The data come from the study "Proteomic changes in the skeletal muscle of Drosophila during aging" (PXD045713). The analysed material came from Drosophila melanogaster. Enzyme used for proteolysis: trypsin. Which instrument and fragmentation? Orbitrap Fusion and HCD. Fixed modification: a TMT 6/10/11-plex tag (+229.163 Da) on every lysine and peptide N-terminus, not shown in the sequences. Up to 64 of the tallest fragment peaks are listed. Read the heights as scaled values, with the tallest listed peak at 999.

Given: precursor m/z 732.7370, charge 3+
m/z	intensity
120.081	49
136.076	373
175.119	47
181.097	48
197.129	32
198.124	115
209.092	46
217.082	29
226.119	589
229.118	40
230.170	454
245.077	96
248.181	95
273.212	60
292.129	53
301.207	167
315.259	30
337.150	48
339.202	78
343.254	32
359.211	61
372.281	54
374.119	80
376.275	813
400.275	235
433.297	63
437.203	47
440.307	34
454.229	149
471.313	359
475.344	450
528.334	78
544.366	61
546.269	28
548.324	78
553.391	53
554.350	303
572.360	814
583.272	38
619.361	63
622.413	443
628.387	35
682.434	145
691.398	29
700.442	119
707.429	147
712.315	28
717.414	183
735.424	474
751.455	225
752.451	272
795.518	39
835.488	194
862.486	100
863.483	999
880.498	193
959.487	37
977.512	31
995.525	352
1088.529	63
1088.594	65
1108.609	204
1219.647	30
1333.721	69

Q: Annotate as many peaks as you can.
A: 376.275: y1 | 475.344: y2 | 622.413: y3 | 751.455: y4 | 880.498: y5 | 995.525: y6 | 1108.609: y7 | 1333.721: y9 | 301.207: b1 | 400.275: b2 | 471.313: b3 | 572.360: b4 | 735.424: b5 | 863.483: b6 | 1088.594: b8 | 862.486: y5-H2O | 977.512: y6-H2O | 1219.647: y8-NH3 | 554.350: b4-H2O | 717.414: b5-H2O | 273.212: a1 | 372.281: a2 | 544.366: a4 | 707.429: a5 | 835.488: a6 | 198.124: int. QP-CO | 217.082: int. DE-CO | 226.119: int. QP | 229.118: int. ID | 245.077: int. DE | 292.129: int. YQ | 339.202: int. PQI | 374.119: int. DEE | 454.229: int. PQID | 583.272: int. PQIDE | 712.315: int. PQIDEE | 120.081: imm(F) | 136.076: imm(Y) | 230.170: intact tag

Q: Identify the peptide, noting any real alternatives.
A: AVATYQPQIDEEFVK 99%

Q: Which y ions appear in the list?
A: y1, y2, y3, y4, y5, y6, y7 and y9.

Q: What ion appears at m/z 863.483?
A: m/z 863.483 is due to b6, that is, the first 6 residues (AVATYQ), charge 1+.